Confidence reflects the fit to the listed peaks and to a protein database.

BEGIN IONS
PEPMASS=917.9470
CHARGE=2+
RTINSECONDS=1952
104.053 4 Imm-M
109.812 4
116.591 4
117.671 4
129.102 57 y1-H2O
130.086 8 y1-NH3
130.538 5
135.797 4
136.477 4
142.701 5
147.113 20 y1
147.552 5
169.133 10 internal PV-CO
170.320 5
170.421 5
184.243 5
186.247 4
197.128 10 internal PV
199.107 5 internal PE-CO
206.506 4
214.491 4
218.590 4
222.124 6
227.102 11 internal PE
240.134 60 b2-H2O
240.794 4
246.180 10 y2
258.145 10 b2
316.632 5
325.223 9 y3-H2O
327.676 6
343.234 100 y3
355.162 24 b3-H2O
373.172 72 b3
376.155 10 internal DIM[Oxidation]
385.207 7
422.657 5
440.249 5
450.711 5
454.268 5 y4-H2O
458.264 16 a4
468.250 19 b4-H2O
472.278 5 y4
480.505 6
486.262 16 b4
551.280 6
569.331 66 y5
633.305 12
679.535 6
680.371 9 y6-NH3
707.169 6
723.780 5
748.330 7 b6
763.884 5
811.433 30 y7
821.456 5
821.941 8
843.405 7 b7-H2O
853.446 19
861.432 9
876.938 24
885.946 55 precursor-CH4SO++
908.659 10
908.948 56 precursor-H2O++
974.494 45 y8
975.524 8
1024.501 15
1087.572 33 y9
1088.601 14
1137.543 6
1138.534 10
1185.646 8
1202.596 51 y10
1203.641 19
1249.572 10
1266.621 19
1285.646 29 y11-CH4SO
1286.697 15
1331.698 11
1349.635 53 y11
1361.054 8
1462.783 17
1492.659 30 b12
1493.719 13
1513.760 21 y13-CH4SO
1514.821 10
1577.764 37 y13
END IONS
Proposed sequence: EKDIM[Oxidation]DLYNQPEPVK [confident, 99%]
Elemental formula: C80H127N19O28S | Monoisotopic mass: 1833.8819 Da | Error: -1.3 ppm | Intensity explained: 71%

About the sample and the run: The sample derives from Homo sapiens. Protein digestion was performed with trypsin. Method used for fragmentation: HCD.